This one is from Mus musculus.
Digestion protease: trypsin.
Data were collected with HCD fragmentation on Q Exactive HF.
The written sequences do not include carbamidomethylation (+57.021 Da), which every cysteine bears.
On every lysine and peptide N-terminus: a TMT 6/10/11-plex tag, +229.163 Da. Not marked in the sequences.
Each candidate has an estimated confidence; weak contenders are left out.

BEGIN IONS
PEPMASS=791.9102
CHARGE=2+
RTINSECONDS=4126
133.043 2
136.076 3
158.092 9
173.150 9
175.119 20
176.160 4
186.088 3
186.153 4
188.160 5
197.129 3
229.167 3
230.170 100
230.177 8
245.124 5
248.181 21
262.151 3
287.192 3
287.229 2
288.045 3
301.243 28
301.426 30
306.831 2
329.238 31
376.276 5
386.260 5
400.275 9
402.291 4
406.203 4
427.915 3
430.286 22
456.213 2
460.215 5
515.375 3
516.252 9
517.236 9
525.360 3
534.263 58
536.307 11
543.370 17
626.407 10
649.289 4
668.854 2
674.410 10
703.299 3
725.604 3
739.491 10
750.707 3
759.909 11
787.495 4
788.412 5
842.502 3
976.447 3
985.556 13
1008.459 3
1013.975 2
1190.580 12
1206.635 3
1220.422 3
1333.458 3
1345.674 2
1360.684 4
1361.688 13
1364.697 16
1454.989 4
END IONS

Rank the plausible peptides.
VTLMLM[+15.9949]DQGSSR
Reliability: firm, 99%

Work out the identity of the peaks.
158.092,y(1)-NH3
175.119,y(1)
230.170,intact tag
245.124,y(2)-NH3
262.151,y(2)
301.243,a(1)
329.238,b(1)
402.291,a(2)
406.203,y(4)
430.286,b(2)
515.375,a(3)
516.252,y(5)-H2O
517.236,y(5)-NH3
525.360,b(3)-H2O
534.263,y(5)
543.370,b(3)
649.289,y(6)
674.410,b(4)
759.909,p-CH4SO++
787.495,b(5)
976.447,y(9)-CH4SO
985.556,b(7)-CH4SO
1190.580,y(11)-CH4SO

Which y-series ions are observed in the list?
y1, y2, y4, y5 and y6.

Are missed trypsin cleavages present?
No missed sites.